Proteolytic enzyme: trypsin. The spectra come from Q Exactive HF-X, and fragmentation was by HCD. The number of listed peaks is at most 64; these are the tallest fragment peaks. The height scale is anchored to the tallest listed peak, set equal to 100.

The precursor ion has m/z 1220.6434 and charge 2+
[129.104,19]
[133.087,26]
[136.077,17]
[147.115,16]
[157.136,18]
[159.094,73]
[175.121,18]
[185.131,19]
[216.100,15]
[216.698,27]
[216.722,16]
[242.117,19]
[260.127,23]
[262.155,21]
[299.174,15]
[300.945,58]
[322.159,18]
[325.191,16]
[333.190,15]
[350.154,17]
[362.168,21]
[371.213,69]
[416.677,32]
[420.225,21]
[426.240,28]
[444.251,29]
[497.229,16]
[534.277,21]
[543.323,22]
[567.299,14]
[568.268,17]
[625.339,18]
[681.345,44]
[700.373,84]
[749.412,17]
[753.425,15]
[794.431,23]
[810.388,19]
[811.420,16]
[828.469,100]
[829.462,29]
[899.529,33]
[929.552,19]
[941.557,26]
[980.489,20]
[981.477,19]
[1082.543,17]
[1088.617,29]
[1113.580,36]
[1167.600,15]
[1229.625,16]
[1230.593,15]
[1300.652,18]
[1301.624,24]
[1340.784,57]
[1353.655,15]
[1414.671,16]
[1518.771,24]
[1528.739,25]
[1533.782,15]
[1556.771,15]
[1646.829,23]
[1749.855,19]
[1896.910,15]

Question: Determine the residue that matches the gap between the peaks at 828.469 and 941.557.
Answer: gap=113.088; residue=leucine or isoleucine (L/I); residue mass=113.084

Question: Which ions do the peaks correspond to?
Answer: y4 (362.168) | y7 (700.373) | y8 (828.469) | y9 (941.557) | y10 (1088.617) | y14 (1518.771) | y15 (1646.829) | b2 (185.131) | b3 (371.213) | b4 (534.277) | b5 (681.345) | b6 (794.431) | y8-NH3 (811.420) | a2 (157.136) | int(PQLTNA) (625.339) | imm. Y (136.077) | imm. W (159.094)

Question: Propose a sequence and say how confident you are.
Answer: LAWYFLQDSDLFIKPQLTNAG (0.99)

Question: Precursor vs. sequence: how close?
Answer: The calculated value is m/z 1220.6310, and the resulting error is +10.2 ppm.

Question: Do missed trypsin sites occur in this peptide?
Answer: Missed cleavages: none.